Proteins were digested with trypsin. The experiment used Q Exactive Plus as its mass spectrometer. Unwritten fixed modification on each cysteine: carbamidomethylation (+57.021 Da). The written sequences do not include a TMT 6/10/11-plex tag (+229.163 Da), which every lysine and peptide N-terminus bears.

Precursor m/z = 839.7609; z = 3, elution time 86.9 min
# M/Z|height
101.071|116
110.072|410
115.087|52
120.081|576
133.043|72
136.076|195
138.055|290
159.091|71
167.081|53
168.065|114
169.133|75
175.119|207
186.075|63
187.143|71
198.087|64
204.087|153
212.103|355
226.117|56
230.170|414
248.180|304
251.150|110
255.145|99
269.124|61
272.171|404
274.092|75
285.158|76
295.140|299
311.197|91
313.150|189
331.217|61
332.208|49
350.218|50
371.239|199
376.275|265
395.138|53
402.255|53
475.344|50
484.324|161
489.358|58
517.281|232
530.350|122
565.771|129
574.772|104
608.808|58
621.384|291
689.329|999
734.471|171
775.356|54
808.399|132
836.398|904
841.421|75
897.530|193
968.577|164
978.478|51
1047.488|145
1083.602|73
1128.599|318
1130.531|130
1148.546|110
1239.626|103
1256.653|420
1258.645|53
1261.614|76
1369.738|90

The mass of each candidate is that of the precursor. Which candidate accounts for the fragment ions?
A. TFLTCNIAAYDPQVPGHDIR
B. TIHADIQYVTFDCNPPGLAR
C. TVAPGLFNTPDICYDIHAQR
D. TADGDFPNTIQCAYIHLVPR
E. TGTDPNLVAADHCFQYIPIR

The peptide is TADGDFPNTIQCAYIHLVPR (D). Matched b and y ions per candidate: 2 for A, 2 for B, 2 for C, 19 for D and 2 for E.

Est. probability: 0.99
Peak assignments:
175.12: y1
272.17: y2
371.24: y3
484.32: y4
621.38: y5
311.20: y5^2+
734.47: y6
897.53: y7
1128.60: y9
1256.65: y10
1369.74: y11
331.22: b1
402.26: b2
517.28: b3
689.33: b5
836.40: b6
1047.49: b8
1148.55: b9
1261.61: b10
255.15: y2-NH3
1239.63: y10-NH3
1130.53: b9-H2O
808.40: a6
212.10: int(PN)
251.15: int(IH)
295.14: int(PNT-H2O)
313.15: int(PNT)
350.22: int(HLV)
395.14: int(CAY)
101.07: immonium Q
110.07: immonium H
120.08: immonium F
133.04: immonium C(cam)
136.08: immonium Y
230.17: intact tag